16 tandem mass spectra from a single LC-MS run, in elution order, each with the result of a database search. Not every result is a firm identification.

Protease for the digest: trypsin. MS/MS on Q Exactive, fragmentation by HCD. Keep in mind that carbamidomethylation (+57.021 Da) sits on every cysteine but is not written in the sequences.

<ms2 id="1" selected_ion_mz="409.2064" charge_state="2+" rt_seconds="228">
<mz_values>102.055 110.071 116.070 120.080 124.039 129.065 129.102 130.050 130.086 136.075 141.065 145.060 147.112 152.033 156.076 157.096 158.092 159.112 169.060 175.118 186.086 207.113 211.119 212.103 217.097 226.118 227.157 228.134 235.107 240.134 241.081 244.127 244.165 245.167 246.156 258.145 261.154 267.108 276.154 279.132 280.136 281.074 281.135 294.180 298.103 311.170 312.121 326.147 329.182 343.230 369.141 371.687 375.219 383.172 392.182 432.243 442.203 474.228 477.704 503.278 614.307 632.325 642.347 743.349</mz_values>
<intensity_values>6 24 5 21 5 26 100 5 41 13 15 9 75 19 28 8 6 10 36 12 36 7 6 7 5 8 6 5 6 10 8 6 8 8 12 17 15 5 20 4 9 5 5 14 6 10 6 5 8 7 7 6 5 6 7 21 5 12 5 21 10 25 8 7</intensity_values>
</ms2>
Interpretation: GQEAGVEK (prob. 98%)
Error: +0.6 ppm
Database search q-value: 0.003
Explained peaks: imm. E (102.055), y1-18 (129.102), y1-17 (130.086), y1 (147.112), a2 (158.092), b2-17 (169.060), b2 (186.086), internal AGV (228.134), y2-18 (258.145), y2 (276.154), b3-17 (298.103), b4-17 (369.141), y7-18^2 (371.687), y3 (375.219), y4 (432.243), y5 (503.278), y6-18 (614.307), y6 (632.325), y7-17 (743.349)

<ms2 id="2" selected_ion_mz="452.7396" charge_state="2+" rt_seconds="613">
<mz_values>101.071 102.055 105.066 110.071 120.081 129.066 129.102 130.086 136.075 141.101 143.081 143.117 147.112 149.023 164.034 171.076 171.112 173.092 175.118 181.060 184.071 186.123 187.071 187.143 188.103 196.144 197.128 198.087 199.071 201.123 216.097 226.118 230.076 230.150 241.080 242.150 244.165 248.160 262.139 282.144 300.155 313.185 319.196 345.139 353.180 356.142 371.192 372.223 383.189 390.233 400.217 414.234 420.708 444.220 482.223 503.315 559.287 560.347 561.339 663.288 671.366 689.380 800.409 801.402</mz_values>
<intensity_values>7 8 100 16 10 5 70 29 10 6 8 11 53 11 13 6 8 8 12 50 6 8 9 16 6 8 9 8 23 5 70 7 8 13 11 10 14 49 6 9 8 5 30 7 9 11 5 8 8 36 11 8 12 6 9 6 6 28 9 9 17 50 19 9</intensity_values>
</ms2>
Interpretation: GASAVEAATK (prob. 90%)
Error: -1.7 ppm
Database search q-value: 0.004
Explained peaks: a2 (101.071), imm. E (102.055), b2 (129.066), y1-18 (129.102), y1-17 (130.086), y1 (147.112), a3 (188.103), b3-18 (198.087), b3 (216.097), y2-18 (230.150), y2 (248.160), internal AVE-18 (282.144), internal AVE (300.155), y3 (319.196), internal AVEA (371.192), y4-18 (372.223), y4 (390.233), y7-18 (671.366), y7 (689.380)

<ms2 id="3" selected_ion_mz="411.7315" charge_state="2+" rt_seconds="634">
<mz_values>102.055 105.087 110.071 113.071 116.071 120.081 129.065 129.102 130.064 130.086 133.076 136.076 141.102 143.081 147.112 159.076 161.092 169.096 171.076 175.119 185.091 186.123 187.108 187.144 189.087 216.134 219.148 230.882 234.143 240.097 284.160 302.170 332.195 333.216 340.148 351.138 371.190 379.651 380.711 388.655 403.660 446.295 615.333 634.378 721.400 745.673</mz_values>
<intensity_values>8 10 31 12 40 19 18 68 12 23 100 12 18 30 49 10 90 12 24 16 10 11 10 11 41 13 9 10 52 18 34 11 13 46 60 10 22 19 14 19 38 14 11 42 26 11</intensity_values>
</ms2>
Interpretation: TSSTLVSK (prob. 95%)
Error: -1.2 ppm
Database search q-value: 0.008
Explained peaks: y1-18 (129.102), y1-17 (130.086), y1 (147.112), a2 (161.092), b2-18 (171.076), b2 (189.087), y2-18 (216.134), y2 (234.143), internal STL-18 (284.160), internal STL (302.170), y3 (333.216), y4 (446.295), y6 (634.378), y7 (721.400)

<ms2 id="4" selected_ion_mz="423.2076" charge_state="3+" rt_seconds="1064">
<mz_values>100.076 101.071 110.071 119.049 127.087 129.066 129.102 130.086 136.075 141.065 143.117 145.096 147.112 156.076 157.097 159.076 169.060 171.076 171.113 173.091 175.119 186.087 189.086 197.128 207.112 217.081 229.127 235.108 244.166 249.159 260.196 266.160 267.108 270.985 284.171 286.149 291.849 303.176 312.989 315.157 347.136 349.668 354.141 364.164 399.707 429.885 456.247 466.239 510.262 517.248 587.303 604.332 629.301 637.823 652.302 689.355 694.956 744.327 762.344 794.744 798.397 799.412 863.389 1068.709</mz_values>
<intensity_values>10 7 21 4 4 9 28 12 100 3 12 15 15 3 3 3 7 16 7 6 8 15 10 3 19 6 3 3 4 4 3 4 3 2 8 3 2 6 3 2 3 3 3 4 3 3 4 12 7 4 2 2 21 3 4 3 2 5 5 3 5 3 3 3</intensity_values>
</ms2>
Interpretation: YAGLTDHPEHK (prob. 90%)
Error: +1.3 ppm
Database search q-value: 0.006
Explained peaks: imm. H (110.071), y1-18 (129.102), y1-17 (130.086), imm. Y (136.075), y1 (147.112), y3^2 (207.112), b2 (235.108), y2-18 (266.160), y2 (284.171), y5-18^2 (315.157), internal TDH (354.141), y4 (510.262), y9^2 (517.248), y5-18 (629.301), y6-18 (744.327), y6 (762.344), y7 (863.389)

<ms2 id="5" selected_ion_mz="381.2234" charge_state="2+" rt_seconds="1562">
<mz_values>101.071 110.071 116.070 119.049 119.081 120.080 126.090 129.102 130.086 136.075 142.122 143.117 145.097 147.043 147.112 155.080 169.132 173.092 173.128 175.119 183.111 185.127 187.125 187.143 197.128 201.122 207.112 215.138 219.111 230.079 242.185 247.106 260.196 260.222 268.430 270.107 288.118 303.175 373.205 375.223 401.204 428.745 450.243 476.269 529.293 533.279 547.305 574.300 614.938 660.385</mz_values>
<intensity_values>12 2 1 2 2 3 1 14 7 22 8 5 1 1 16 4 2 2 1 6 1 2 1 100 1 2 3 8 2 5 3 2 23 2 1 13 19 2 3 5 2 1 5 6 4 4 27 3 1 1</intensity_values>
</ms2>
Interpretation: TIATDLK (prob. 95%)
Error: -1.1 ppm
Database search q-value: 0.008
Explained peaks: y1-18 (129.102), y1-17 (130.086), internal AT-28 (145.097), y1 (147.112), internal AT-18 (155.080), internal AT (173.092), internal IA (185.127), a2 (187.143), b2-18 (197.128), b2 (215.138), y2-18 (242.185), y2 (260.196), internal ATD-18 (270.107), internal ATD (288.118), y3 (375.223), internal IATD (401.204), y4 (476.269), y5-18 (529.293), y5 (547.305), y6 (660.385)

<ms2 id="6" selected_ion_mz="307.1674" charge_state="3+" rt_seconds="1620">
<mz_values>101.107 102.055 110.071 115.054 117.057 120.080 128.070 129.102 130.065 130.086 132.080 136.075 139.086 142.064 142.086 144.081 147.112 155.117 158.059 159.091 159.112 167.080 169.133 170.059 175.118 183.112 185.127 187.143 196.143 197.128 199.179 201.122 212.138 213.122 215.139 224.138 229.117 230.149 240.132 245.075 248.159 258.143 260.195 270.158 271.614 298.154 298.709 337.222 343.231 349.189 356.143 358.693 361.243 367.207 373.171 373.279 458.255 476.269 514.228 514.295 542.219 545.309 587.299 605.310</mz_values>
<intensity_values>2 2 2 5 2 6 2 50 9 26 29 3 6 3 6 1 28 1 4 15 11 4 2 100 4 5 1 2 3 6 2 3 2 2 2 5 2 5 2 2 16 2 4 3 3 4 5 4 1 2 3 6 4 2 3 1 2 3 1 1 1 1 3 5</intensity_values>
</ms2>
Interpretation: KWETDLK (prob. 70%)
Explained peaks: a1 (101.107), imm. E (102.055), y1-18 (129.102), y1-17 (130.086), y1 (147.112), imm. W (159.091), y2 (260.195), b2-17 (298.154), y4-18 (458.255), y4 (476.269), y5-18 (587.299), y5 (605.310)

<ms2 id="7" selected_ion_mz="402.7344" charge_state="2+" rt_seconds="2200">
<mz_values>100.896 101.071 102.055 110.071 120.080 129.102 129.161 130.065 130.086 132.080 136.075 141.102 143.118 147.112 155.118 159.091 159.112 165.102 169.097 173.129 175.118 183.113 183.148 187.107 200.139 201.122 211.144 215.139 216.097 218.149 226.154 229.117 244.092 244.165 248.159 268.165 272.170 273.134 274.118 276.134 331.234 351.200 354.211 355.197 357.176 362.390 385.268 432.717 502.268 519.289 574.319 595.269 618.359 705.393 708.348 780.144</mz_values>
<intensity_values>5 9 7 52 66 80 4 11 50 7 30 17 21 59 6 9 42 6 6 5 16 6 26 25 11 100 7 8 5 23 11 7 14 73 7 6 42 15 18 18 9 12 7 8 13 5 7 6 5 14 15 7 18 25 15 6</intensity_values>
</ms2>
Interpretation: VSVFQPK (prob. 90%)
Error: +0.1 ppm
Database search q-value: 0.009
Explained peaks: imm. Q (101.071), imm. F (120.080), y1-18 (129.102), y1-17 (130.086), y1 (147.112), a2 (159.112), b2-18 (169.097), b2 (187.107), y2-18 (226.154), y2 (244.165), b3-18 (268.165), y3-18 (354.211), y3-17 (355.197), y4-17 (502.268), y4 (519.289), y5 (618.359), y6 (705.393)

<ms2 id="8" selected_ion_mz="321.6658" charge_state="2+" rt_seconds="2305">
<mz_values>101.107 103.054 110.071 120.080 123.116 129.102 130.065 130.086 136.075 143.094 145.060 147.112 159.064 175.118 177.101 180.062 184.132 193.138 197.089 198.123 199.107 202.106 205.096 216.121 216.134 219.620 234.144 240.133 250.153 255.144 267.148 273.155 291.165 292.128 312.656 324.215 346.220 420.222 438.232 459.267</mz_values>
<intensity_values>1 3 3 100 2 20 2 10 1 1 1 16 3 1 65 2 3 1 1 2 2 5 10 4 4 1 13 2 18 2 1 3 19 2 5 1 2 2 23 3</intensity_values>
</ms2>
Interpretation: no reliable match

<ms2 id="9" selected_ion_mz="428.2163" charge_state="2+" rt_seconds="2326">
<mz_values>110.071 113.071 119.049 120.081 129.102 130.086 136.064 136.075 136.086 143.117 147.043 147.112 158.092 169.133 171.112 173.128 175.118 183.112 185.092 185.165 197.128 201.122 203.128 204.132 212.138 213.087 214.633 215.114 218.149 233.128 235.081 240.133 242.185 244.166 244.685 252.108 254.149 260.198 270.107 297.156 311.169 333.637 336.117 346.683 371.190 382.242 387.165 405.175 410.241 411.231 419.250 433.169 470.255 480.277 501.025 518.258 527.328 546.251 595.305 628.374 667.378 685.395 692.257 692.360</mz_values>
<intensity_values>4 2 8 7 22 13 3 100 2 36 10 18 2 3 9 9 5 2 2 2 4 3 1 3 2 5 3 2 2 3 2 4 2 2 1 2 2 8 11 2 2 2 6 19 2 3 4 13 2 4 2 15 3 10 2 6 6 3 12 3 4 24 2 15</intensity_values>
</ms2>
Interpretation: YPDGYIK (prob. 95%)
Error: +0.7 ppm
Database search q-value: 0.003
Explained peaks: y1-18 (129.102), y1-17 (130.086), imm. Y (136.075), y1 (147.112), internal PD-28 (185.092), internal PD (213.087), a2 (233.128), y2-18 (242.185), y2 (260.198), internal PDG (270.107), internal DGY (336.117), y6^2 (346.683), a4 (405.175), b4 (433.169), y4 (480.277), internal PDGYI (546.251), y5 (595.305), y6 (692.360)

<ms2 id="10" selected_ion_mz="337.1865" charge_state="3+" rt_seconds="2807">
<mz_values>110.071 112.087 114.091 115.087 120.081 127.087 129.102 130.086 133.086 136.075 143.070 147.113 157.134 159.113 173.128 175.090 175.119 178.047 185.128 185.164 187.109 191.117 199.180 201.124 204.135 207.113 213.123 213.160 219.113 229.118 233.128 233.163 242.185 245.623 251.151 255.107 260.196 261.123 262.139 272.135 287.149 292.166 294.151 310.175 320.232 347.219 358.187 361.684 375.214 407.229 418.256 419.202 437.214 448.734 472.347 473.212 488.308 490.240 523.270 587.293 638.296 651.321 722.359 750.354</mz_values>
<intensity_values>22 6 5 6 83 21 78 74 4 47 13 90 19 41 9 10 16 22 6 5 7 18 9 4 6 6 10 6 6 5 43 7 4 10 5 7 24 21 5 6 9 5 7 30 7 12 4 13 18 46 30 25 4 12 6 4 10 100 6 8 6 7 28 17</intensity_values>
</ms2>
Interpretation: unassigned

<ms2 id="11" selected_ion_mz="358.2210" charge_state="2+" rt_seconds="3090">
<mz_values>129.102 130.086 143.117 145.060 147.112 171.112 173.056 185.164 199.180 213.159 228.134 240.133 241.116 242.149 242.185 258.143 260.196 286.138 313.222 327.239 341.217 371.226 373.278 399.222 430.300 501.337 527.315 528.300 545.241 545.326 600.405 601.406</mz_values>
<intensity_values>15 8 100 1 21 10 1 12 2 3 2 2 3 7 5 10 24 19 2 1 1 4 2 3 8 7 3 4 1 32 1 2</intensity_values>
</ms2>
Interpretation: AVDGLLK (prob. 80%)
Explained peaks: y1-18 (129.102), y1-17 (130.086), a2 (143.117), internal DG-28 (145.060), y1 (147.112), b2 (171.112), internal DG (173.056), y2-18 (242.185), a3 (258.143), y2 (260.196), b3 (286.138), y3 (373.278), internal DGLL (399.222), y4 (430.300), y5-18 (527.315), y5-17 (528.300), y5 (545.326)

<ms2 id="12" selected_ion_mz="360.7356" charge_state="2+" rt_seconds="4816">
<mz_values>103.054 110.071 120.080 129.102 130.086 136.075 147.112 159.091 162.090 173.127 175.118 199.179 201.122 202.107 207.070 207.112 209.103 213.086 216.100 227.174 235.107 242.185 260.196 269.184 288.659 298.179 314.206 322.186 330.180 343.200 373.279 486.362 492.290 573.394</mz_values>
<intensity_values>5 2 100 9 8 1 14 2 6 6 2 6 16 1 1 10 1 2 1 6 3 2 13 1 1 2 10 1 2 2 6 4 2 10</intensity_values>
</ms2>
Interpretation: not identified

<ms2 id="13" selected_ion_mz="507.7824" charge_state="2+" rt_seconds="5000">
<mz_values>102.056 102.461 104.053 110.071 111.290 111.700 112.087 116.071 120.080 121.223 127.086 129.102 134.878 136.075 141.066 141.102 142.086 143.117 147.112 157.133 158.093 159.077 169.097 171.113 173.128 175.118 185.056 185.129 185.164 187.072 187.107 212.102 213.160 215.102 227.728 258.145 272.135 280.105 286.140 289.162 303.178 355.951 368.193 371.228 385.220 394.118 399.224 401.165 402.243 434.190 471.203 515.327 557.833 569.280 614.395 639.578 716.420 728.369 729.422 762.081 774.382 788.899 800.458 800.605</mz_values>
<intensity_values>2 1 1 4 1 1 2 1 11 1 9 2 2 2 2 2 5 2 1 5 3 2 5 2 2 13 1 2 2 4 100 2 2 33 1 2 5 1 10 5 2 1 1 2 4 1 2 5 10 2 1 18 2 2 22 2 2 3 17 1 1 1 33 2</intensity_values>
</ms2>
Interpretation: no peptide assigned

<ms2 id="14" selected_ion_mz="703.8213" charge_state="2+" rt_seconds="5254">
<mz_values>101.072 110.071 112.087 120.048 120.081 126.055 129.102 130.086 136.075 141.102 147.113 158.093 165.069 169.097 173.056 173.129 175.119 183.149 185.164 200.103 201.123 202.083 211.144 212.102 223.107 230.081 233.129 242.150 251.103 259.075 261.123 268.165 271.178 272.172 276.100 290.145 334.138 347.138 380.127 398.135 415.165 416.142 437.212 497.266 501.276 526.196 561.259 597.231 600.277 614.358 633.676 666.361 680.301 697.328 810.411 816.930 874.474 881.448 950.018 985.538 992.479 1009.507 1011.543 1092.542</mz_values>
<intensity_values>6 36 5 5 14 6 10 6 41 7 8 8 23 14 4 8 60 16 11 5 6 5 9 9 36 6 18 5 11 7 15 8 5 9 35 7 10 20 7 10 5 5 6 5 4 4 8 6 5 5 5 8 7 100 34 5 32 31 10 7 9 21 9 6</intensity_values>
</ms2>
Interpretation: none found

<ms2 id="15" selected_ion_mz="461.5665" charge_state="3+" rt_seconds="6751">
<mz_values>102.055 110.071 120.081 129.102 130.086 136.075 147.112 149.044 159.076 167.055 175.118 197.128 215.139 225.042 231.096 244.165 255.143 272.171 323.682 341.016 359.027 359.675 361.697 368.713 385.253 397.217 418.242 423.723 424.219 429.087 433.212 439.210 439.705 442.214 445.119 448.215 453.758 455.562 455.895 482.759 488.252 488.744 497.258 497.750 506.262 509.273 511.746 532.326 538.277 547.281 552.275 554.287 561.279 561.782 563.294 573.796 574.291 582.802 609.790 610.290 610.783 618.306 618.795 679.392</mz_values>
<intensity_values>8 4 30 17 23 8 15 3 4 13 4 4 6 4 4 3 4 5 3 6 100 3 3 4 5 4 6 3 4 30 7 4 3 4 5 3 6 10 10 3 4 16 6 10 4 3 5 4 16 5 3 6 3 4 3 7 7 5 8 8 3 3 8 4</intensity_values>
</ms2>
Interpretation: not identified

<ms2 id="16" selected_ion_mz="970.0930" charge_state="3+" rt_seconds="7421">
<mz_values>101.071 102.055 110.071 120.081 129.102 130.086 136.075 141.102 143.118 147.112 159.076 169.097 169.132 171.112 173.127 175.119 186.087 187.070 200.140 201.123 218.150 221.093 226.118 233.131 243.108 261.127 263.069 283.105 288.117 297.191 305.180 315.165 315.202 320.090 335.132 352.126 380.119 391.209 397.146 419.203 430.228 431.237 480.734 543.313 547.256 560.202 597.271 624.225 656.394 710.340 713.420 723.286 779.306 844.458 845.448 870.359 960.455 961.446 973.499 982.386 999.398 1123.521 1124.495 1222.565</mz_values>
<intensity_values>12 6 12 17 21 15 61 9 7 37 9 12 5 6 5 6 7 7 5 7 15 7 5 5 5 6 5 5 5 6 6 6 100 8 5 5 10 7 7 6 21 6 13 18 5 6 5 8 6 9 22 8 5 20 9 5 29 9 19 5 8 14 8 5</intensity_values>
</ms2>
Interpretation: GGQGNYGYNAATGEYGDM(ox)LEMGILDPAK (prob. 90%)
Error: -4.1 ppm
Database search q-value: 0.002
Explained peaks: imm. Q (101.071), imm. E (102.055), y1-18 (129.102), y1-17 (130.086), imm. Y (136.075), internal PA-28 (141.102), internal GI-28 (143.118), y1 (147.112), internal TG (159.076), internal PA (169.097), internal GI (171.112), internal GQ (186.087), internal GE (187.070), y2-18 (200.140), y2-17 (201.123), y2 (218.150), internal YG (221.093), internal M(ox)L-28 (233.131), b3 (243.108), internal M(ox)L (261.127), internal DM(ox) (263.069), b4-17 (283.105), internal TGE (288.117), y3-18 (297.191), y3 (315.202), internal GDM(ox) (320.090), internal GNY (335.132), b5-17 (397.146), y4 (430.228), y5 (543.313), b6-17 (560.202), y6 (656.394), y7 (713.420), b8-18 (779.306), y8 (844.458), y9 (973.499)